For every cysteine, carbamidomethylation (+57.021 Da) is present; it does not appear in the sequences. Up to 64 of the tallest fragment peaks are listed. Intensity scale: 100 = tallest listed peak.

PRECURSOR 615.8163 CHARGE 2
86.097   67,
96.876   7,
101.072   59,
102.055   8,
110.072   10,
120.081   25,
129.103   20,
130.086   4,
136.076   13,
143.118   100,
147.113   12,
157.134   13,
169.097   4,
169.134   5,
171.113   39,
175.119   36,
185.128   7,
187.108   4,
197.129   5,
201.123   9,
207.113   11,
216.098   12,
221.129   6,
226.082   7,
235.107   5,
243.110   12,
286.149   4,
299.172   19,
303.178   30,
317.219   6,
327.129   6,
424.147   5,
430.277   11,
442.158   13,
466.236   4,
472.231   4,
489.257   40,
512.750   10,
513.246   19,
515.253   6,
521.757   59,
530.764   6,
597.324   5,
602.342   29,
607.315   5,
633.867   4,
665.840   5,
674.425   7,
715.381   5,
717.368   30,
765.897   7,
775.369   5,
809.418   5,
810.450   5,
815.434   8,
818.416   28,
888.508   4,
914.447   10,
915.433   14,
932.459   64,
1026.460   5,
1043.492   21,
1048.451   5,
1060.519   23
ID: GIQNTDLWQR - confident, 99%
Mods: none
Formula: C53H83N17O17
Error: +2.2 ppm
Explained intensity: 68%
Observed mass: 1229.618 Da
Assignments:
143.118 a2
86.097 L/I immonium
932.459 y7
101.072 Q immonium
521.757 y8-H2O++
489.257 y3
171.113 b2
175.119 y1
717.368 y5
303.178 y2
602.342 y4
818.416 y6
1060.519 y8
1043.492 y8-NH3
299.172 b3
915.433 y7-NH3
216.098 int NT
243.110 int QN
914.447 y7-H2O
530.764 y8++
472.231 y3-NH3
286.149 y2-NH3

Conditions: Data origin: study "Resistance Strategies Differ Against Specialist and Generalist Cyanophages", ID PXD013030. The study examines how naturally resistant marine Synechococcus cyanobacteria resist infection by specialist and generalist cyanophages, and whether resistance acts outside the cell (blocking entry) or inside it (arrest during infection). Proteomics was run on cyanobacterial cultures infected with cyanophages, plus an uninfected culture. Experimental condition: organism: Synechococcus; treatment: cyanophage infection. Protease: trypsin. Spectra were recorded on Q Exactive using HCD fragmentation.